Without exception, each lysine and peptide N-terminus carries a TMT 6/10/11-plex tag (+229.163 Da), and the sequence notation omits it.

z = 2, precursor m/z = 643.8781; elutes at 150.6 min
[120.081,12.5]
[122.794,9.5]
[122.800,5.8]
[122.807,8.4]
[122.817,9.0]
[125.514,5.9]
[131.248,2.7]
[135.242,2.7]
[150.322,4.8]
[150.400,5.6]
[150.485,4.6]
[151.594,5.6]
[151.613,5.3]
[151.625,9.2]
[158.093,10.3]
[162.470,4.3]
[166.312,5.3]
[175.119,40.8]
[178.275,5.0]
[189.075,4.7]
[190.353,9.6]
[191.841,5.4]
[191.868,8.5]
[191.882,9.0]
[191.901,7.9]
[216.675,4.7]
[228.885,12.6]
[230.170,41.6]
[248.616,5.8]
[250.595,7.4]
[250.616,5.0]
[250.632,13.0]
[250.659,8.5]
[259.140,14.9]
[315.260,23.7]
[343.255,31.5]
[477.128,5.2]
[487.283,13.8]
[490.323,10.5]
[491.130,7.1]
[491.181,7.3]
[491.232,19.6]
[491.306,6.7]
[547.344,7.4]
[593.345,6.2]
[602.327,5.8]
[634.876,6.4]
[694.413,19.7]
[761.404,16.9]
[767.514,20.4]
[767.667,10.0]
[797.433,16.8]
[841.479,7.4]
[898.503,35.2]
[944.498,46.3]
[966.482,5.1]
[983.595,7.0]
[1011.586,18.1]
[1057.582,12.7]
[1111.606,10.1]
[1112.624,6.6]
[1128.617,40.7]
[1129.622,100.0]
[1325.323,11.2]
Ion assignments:
| m/z | ion |
|---|---|
| 944.498 | y8 |
| 230.170 | intact tag |
| 175.119 | y1 |
| 898.503 | b6 |
| 343.255 | b1 |
| 315.260 | a1 |
| 694.413 | b4 |
| 1011.586 | b7 |
| 797.433 | y7 |
| 259.140 | y2-NH3 |
| 120.081 | imm. F |
| 490.323 | b2 |
| 158.093 | y1-NH3 |
| 547.344 | b3 |
| 841.479 | b5 |
| 983.595 | a7 |
| 1112.624 | b8 |
| 634.876 | parent-H2O²⁺ |
| 593.345 | y5 |
Sequence: LFGFFGLTR
P(correct): 99%
Modifications: only the fixed ones | Chemical formula: C61[13C]4H96N13[15N]O13 | Mass error: +2.4 ppm | Matched intensity: 43% | Backbone bonds with an ion: 8 of 8 | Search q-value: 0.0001 | Neutral mass: 1285.742 Da | Order not shown by the fragments: none

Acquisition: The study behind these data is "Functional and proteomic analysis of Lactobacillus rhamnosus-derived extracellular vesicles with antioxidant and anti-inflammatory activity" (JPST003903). Origin (species): Lacticaseibacillus rhamnosus. Conditions of this sample: strain: BS-Pro-8 (KCTC 15876BP); material: bacterial vesicles (extracellular vesicles and cell-derived vesicles, pooled); method: TMT 6-plex, nano-LC C18, Orbitrap Exploris 480; tmt channels: extracellular vesicles and cell-derived vesicles. Digestion was done with trypsin. Fragmented using HCD.